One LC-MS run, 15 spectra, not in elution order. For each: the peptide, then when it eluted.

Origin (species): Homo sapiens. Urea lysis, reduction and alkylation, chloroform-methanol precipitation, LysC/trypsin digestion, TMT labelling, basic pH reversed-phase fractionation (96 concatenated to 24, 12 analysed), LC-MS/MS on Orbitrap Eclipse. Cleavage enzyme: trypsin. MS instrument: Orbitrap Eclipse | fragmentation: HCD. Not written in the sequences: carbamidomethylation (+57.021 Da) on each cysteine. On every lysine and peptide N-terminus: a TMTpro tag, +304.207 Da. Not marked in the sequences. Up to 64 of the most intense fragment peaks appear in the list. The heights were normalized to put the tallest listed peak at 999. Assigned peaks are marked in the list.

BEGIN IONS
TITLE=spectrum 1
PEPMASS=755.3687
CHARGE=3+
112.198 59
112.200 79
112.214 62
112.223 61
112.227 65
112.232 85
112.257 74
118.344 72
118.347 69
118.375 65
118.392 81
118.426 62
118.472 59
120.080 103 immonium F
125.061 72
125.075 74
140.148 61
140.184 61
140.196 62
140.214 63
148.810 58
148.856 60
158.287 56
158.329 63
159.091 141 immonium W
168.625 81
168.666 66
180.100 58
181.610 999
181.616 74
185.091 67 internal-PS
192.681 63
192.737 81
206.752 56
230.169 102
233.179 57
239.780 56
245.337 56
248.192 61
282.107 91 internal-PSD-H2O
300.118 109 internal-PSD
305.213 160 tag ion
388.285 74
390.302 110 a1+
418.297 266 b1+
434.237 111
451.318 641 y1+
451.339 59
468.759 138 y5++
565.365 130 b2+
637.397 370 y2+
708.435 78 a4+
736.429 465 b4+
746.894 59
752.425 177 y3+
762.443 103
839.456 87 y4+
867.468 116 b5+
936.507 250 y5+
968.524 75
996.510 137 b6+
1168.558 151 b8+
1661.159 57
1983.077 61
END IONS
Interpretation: LFGNMEGDCPSDWK (prob. 99%)
Eluted at 55.7 min

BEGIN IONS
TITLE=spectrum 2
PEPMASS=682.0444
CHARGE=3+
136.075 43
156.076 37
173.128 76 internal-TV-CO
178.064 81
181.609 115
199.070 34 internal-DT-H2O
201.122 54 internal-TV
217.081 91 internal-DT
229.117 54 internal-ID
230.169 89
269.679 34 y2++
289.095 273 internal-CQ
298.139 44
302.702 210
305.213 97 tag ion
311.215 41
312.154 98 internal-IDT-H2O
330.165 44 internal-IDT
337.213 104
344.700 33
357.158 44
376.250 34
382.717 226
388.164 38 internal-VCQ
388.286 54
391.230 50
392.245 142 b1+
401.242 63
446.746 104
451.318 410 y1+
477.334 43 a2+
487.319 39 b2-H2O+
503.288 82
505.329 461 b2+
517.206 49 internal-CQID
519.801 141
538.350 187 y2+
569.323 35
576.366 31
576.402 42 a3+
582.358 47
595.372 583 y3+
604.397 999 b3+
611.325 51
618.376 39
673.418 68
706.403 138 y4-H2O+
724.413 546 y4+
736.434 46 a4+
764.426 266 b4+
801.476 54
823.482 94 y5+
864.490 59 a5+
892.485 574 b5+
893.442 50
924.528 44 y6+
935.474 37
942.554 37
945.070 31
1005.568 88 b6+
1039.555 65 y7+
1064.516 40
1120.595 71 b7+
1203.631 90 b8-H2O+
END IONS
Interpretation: SIVCQIDTVEGSK (prob. 99%)
Eluted at 37.7 min

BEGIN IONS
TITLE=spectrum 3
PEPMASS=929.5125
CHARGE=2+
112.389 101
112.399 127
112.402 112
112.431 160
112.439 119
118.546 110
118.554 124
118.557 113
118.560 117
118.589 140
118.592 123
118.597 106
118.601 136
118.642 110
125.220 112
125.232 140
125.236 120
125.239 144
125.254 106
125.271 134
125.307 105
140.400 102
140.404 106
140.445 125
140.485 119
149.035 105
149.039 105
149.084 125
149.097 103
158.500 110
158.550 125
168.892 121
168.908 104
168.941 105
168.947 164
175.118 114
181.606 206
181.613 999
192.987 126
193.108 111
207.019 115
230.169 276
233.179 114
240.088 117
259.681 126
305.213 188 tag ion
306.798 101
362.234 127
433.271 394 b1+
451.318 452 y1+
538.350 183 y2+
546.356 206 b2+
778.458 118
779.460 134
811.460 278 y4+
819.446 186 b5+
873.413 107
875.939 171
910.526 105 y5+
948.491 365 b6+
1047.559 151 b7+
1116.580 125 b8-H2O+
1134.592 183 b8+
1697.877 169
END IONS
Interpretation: QLSGEEVSWSK (prob. 99%)
Eluted at 25.5 min

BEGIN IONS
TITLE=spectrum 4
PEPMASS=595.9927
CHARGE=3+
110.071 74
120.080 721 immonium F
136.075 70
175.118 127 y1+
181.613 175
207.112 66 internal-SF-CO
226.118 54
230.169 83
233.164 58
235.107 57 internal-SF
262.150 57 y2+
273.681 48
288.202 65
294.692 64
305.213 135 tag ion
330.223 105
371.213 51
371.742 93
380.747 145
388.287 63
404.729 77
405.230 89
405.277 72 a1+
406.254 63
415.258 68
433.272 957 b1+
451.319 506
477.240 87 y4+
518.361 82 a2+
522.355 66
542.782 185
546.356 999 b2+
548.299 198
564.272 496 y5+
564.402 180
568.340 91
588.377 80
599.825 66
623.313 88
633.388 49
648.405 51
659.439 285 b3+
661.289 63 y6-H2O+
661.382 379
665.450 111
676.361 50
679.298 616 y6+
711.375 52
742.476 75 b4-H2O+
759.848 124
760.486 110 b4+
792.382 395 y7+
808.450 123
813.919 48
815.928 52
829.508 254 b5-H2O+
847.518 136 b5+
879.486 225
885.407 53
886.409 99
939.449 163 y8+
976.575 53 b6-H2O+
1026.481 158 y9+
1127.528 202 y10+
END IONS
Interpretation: QLITSFLDSSQSR (prob. 99%)
Eluted at 57.8 min

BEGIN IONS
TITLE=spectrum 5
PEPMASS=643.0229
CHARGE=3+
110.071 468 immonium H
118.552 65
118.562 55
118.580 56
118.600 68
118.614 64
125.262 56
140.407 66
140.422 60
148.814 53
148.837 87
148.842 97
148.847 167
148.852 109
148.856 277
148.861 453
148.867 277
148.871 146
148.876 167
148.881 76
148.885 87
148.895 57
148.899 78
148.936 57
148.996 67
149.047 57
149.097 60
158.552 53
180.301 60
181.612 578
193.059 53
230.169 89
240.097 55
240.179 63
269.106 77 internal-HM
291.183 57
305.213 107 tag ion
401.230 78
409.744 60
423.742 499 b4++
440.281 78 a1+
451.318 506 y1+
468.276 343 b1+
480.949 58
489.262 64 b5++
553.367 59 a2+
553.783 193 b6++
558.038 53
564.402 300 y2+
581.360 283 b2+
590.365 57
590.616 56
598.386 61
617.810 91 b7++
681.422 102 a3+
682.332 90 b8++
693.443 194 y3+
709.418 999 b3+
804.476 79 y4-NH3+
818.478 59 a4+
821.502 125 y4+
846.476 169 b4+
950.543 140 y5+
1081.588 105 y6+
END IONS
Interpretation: YIQHMEQELK (prob. 99%)
Eluted at 33.8 min

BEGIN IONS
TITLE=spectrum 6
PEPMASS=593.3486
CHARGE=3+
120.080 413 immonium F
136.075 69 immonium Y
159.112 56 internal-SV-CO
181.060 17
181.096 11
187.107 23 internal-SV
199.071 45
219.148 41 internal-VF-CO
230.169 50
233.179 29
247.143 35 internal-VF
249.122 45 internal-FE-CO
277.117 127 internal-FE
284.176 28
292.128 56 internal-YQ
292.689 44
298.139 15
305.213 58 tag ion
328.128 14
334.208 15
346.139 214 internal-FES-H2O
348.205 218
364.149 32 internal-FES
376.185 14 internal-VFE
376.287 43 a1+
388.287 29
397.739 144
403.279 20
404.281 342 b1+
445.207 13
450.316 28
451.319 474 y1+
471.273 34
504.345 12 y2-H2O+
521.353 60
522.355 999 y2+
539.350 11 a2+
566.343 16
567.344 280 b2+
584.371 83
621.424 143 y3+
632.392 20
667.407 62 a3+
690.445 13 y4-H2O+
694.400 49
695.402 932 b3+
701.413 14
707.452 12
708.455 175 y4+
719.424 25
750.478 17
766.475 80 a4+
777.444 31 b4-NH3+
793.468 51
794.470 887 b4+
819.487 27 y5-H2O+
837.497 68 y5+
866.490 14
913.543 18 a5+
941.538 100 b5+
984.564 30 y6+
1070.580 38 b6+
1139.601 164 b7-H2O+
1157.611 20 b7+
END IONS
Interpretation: VYQVFESVAK (prob. 99%)
Eluted at 59.8 min

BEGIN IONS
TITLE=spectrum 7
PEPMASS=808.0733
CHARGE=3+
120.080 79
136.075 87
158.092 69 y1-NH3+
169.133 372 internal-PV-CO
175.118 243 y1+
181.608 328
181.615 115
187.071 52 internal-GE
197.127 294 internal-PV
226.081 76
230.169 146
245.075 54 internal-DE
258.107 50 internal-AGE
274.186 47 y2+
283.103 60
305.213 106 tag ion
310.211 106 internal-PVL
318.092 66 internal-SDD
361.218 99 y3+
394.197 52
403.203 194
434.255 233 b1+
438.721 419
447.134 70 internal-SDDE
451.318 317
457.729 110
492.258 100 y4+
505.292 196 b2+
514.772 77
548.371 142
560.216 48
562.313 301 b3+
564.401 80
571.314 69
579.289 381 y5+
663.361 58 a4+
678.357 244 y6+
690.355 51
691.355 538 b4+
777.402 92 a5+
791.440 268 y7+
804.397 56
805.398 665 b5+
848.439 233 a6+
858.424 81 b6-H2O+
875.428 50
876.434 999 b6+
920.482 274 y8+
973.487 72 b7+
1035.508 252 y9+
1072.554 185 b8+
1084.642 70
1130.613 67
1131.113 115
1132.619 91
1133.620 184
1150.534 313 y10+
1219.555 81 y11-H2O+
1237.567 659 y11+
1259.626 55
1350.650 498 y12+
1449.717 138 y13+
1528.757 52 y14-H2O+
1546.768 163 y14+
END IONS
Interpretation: EAGENAPVLSDDELVSMSVR (prob. 99%)
Eluted at 47.3 min

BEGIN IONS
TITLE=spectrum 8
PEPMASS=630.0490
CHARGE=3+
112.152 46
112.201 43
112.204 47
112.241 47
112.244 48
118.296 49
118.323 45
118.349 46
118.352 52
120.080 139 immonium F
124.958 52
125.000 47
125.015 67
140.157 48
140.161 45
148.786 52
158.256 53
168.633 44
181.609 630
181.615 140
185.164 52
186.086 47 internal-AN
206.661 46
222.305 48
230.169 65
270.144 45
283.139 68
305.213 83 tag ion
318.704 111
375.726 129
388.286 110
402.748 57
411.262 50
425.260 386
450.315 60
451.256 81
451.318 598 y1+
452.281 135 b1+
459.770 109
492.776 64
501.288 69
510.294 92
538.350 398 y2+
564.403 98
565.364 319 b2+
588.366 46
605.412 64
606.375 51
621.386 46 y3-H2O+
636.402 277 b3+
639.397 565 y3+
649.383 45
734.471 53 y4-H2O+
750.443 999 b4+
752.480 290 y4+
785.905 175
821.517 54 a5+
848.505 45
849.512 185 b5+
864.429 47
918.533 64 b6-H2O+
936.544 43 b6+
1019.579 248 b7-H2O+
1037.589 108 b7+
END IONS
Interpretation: FLANVSTVLTSK (prob. 99%)
Eluted at 78.4 min

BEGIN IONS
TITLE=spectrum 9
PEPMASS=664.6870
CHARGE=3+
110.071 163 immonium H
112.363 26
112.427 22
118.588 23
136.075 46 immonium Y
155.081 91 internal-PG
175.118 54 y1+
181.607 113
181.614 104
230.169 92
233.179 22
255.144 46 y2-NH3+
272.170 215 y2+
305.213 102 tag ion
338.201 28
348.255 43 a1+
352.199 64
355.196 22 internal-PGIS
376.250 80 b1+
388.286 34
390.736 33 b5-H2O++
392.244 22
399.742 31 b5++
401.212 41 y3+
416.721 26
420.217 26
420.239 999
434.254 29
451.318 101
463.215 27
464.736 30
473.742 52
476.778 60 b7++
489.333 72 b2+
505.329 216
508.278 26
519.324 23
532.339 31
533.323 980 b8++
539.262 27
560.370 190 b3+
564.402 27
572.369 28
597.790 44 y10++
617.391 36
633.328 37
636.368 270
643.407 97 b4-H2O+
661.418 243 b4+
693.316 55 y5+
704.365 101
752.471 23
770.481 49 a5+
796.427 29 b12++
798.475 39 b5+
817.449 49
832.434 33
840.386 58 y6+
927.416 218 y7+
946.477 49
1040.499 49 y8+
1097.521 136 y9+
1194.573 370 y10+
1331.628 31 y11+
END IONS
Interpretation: ALATHPGISFYEEPR (prob. 99%)
Eluted at 27.1 min

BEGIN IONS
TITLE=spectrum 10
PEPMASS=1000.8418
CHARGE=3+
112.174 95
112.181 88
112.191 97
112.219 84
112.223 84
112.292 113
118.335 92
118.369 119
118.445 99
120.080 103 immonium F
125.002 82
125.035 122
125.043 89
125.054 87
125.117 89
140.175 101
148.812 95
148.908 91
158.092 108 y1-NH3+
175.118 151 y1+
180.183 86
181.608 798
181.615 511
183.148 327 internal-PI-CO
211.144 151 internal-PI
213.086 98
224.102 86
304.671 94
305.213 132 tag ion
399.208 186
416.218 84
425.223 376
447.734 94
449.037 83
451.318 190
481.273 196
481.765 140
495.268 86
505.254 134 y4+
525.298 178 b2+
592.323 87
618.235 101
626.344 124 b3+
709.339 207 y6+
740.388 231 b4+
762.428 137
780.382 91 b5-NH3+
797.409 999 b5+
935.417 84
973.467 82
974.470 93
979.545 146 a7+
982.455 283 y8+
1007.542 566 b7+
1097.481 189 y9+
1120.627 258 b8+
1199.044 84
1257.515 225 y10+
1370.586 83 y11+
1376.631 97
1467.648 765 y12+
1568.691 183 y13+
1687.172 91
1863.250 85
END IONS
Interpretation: GYTNGPILLAQTPICDCLGFGICR (prob. 99%)
Eluted at 82.8 min

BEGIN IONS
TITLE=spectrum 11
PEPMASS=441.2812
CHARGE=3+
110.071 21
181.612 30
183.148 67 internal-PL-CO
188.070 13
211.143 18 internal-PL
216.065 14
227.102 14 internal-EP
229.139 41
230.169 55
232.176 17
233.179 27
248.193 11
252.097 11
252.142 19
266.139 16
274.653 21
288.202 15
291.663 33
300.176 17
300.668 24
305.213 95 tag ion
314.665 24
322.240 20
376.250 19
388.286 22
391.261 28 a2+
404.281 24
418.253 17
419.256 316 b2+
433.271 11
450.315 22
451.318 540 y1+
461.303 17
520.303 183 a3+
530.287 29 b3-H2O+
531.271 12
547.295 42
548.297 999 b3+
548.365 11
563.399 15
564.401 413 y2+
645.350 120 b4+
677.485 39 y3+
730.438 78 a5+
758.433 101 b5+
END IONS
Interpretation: GGEPLLK (prob. 98%)
Eluted at 15.4 min

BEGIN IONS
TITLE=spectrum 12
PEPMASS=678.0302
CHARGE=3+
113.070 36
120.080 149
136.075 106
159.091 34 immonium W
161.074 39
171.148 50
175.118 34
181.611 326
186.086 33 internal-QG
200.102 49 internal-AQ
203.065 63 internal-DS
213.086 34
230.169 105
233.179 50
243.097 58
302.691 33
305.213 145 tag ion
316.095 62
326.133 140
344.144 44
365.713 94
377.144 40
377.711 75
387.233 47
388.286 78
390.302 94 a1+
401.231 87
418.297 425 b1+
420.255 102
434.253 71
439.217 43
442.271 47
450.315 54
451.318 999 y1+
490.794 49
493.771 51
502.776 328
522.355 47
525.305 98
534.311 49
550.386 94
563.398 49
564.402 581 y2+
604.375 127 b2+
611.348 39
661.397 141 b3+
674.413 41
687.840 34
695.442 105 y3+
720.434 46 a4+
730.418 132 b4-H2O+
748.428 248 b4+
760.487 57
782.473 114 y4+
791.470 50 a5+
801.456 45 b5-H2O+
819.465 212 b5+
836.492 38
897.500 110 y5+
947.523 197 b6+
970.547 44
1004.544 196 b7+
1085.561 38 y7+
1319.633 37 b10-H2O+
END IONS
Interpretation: IWGSAQGMDSMLK (prob. 99%)
Eluted at 59.7 min

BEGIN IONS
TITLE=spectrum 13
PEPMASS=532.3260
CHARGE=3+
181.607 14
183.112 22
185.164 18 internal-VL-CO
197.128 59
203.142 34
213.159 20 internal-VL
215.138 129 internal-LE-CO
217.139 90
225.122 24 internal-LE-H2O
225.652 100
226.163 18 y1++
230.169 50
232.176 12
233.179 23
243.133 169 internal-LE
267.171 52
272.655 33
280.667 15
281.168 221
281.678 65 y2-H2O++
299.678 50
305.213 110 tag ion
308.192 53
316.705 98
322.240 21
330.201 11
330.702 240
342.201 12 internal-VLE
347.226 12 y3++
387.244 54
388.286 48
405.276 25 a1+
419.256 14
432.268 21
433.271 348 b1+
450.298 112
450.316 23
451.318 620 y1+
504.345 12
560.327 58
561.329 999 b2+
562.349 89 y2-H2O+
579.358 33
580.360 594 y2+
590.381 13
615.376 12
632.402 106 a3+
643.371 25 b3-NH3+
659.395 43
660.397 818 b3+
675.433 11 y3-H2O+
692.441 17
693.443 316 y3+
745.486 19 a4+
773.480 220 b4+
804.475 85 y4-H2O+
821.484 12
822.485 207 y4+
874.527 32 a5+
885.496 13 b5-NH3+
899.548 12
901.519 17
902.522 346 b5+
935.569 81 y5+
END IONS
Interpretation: QQVLELEK (prob. 99%)
Eluted at 27.9 min

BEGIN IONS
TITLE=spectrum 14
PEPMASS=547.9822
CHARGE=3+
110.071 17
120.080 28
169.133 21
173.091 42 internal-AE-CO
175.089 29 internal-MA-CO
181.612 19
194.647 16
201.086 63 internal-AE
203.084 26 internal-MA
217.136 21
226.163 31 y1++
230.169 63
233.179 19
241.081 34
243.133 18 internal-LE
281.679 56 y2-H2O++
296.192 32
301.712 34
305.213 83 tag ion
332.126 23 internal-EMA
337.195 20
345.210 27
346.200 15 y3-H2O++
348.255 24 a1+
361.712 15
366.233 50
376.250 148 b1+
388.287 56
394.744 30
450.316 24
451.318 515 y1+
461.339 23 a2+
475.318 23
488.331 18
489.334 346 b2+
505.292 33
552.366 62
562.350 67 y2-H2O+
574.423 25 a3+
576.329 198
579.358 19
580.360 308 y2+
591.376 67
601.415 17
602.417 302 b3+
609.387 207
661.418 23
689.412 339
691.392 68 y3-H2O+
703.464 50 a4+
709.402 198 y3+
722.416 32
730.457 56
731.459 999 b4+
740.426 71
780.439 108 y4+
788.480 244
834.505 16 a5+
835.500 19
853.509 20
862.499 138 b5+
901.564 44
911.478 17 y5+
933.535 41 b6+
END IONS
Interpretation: ALLEMAEEK (prob. 99%)
Probably mixed in: AEALVLMGTK/3 at m/z 547.67, with 505.292 [b2+], 552.366 [y2+], 576.329 [b3+], 609.387 [y3+], 689.412 [b4+], 740.426 [y4+], 788.480 [b5+], 853.509 [y5+], 901.564 [b6+]
Eluted at 48.7 min

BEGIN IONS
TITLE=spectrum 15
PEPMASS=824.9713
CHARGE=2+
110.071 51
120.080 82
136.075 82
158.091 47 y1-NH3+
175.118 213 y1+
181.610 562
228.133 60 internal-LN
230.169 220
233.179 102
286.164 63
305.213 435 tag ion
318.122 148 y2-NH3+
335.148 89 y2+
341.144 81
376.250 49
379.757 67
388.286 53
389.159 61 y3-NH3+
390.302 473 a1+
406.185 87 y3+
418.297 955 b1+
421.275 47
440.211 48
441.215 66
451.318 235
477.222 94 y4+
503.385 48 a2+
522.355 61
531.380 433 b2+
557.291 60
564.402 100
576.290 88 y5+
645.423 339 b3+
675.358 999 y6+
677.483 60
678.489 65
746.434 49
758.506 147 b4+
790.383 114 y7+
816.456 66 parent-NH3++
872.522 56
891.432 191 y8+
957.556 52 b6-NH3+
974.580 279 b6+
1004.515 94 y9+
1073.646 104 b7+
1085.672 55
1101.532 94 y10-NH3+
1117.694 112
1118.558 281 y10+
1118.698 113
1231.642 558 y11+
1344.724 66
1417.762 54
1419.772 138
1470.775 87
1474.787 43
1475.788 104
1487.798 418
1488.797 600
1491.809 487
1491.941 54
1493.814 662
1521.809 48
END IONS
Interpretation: ILNITDVVAACR (prob. 99%)
Eluted at 61.4 min